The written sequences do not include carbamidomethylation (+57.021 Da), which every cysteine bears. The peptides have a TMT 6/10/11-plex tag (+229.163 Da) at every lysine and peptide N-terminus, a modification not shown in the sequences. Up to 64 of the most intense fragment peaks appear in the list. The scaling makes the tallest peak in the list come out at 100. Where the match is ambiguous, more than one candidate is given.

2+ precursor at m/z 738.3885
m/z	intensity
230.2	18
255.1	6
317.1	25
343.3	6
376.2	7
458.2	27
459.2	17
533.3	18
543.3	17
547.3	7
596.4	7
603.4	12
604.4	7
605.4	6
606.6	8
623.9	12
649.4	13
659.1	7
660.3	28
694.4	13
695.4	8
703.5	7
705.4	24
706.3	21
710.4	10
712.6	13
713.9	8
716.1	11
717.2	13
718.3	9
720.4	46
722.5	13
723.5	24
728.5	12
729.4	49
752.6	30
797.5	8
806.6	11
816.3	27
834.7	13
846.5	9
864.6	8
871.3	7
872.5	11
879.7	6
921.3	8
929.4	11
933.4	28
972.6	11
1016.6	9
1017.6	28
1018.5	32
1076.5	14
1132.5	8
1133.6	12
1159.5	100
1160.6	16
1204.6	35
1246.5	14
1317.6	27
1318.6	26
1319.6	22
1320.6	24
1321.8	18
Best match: SPESGELFGAPR (99%)
Modified residues: only the fixed ones
Elemental formula: C62[13C]4H103N16[15N]O21
Calculated monoisotopic mass: 1474.7619 Da
Precursor error: +0.4 ppm
Intensity explained: 35%
Bonds covered: 8 of 11
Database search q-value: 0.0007
Protein match: Alpha-N-acetylgalactosaminide alpha-2,6-sialyltransferase 2 (St6galnac2, P70277)
Protein positions: 130-141
Protein's organism: Mus musculus
Neutral mass: 1474.762 Da
Stretches of unproven order: P2-E3, G5-E6, P11-R12
Identified fragments:
230.2	18	unknown
255.1	6	y2-NH3
317.1	25	b1
343.3	6	y3
376.2	7	unknown
458.2	27	unknown
459.2	17	unknown
533.3	18	unknown
543.3	17	b3
547.3	7	y5
596.4	7	unknown
603.4	12	unknown
604.4	7	unknown
605.4	6	unknown
606.6	8	unknown
623.9	12	unknown
649.4	13	unknown
659.1	7	unknown
660.3	28	y6
694.4	13	unknown
695.4	8	unknown
703.5	7	unknown
705.4	24	unknown
706.3	21	unknown
710.4	10	unknown
712.6	13	unknown
713.9	8	unknown
716.1	11	unknown
717.2	13	unknown
718.3	9	unknown
720.4	46	unknown
722.5	13	unknown
723.5	24	unknown
728.5	12	unknown
729.4	49	parent-H2O++
752.6	30	unknown
797.5	8	unknown
806.6	11	unknown
816.3	27	b6
834.7	13	unknown
846.5	9	y8
864.6	8	unknown
871.3	7	unknown
872.5	11	unknown
879.7	6	unknown
921.3	8	unknown
929.4	11	b7
933.4	28	y9
972.6	11	unknown
1016.6	9	unknown
1017.6	28	unknown
1018.5	32	unknown
1076.5	14	b8
1132.5	8	unknown
1133.6	12	b9
1159.5	100	y11
1160.6	16	y11 iso1
1204.6	35	b10
1246.5	14	unknown
1317.6	27	unknown
1318.6	26	unknown
1319.6	22	unknown
1320.6	24	unknown
1321.8	18	unknown

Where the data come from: Origin (species): Mus musculus. Protease for the digest: trypsin. These are CID spectra acquired on Orbitrap Fusion Lumos. Fragments were measured at unit resolution, so match them within 0.5 m/z.